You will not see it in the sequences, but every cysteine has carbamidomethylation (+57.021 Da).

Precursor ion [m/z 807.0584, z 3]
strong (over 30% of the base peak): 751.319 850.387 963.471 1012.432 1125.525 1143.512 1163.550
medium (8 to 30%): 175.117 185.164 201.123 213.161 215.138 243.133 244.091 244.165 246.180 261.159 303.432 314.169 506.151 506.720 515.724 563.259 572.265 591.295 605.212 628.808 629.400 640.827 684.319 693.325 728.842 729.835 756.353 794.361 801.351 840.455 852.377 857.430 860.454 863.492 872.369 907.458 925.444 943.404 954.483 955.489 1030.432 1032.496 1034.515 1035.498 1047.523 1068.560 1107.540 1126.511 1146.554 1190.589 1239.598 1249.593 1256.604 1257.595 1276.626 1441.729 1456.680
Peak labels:
185.164,IV-28 internal
201.123,SL internal
213.161,IV internal
215.138,LE-28 internal
243.133,LE internal
246.180,y2
314.169,LEA internal
506.720,b11-18(2+)
515.724,b11(2+)
563.259,b12-18(2+)
572.265,b12(2+)
591.295,y5
628.808,b13(2+)
684.319,b14-18(2+)
693.325,b14(2+)
728.842,b15(2+)
751.319,y6
850.387,y7
872.369,b9
943.404,b10
963.471,y8
1012.432,b11-18
1030.432,b11
1034.515,y9
1035.498,y20-18(2+)
1125.525,b12-18
1143.512,b12
1163.550,y10
1256.604,b13
1276.626,y11
1456.680,b15
Putative peptide: SMIGHSMGAASLLEAIVCCNAVK [very high]
Modified residues: only the fixed ones
Molecular formula: C100H171N29O32S4
Precursor error: +0.2 ppm
Matched intensity: 68%
Backbone bonds with an ion: 11 of 22
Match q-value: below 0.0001
From protein: 3-oxoacyl-(Acyl-carrier-protein) synthase 2 (BATR1942_00925, A0ABM5LTI8)
Position in protein: 320-342

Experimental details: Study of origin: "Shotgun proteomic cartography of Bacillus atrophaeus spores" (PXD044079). The sample originates from Bacillus atrophaeus ATCC 9372. Recorded for this sample: strain: ATCC 9372; material: spores; extract: SDS-PAGE single band, trypsin digest. enzyme=trypsin. Measured on Q Exactive HF.